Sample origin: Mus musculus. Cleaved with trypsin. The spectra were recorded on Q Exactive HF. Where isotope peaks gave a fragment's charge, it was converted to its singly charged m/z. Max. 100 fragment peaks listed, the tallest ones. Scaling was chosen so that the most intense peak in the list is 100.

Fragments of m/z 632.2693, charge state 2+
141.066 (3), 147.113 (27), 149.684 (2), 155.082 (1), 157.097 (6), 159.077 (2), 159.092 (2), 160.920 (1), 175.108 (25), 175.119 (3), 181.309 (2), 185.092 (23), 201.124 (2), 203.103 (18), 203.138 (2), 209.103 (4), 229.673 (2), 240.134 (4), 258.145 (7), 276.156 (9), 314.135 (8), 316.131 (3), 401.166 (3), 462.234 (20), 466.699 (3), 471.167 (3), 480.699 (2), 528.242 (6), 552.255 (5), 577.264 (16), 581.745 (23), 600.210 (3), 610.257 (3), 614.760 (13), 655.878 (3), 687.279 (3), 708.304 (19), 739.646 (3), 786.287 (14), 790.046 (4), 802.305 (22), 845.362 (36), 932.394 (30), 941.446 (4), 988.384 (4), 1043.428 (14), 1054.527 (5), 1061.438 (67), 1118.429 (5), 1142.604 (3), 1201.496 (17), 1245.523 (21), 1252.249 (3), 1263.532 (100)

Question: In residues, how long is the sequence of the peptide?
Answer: It contains 10 residues.

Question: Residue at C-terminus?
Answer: That is lysine (K).

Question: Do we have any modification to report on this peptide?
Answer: No modification to report.

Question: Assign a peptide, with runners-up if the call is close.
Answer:
- TTESHMDWEK (99%)

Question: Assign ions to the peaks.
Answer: 147.113 [y1]; 276.156 [y2]; 462.234 [y3]; 577.264 [y4]; 708.304 [y5]; 845.362 [y6]; 932.394 [y7]; 466.699 [y7 2+]; 1061.438 [y8]; 581.745 [y9 2+]; 203.103 [b2]; 687.279 [b6]; 802.305 [b7]; 988.384 [b8]; 258.145 [y2-H2O]; 1043.428 [y8-H2O]; 185.092 [b2-H2O]; 314.135 [b3-H2O]; 401.166 [b4-H2O]; 175.108 [a2]; 1263.532 [precursor]; 316.131 [internal WE]; 471.167 [internal SHMD]; 159.092 [imm. W]

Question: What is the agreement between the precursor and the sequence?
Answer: The error is +0.2 ppm relative to the theoretical m/z of 632.2692.